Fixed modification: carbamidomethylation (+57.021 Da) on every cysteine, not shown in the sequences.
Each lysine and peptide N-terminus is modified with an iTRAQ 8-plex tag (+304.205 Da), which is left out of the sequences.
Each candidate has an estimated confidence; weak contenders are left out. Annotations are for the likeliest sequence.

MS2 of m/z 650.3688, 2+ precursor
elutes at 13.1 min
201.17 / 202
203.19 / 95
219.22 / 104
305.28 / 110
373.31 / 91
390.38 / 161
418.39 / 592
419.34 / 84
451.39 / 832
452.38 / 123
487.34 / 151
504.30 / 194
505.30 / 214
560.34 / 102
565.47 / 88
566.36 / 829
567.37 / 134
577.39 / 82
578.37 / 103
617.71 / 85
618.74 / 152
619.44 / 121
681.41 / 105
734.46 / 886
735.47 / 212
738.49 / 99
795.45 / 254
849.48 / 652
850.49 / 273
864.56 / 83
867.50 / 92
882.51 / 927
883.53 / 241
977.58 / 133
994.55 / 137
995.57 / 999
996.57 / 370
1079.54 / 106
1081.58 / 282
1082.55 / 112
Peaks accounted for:
mz,ion
882.51,y6
734.46,b5
451.39,y1
566.36,y2
849.48,b6
418.39,b1
850.49,b6 iso1
795.45,y5
883.53,y6 iso1
505.30,b2
735.47,b5 iso1
390.38,a1
487.34,b2-18
567.37,y2 iso1
452.38,y1 iso1
619.44,b4
681.41,y3
738.49,y4
419.34,b1 iso1
Candidate: ISGGN(deam)DK
Estimated probability: 0.99
PTMs: deamidation on N5 | Share of listed intensity explained: 65% | Bonds covered: 6 of 6 | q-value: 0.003 | Neutral mass: 1298.723 Da | Order not shown by the fragments: none

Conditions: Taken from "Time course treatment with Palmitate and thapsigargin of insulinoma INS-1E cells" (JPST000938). Origin (species): Rattus rattus. The sample: material: INS-1E insulinoma cells; strain: INS-1E. For digestion, trypsin was used. Instrument and fragmentation method: LTQ Orbitrap Velos, CID. Fragment tolerance: 0.5 m/z.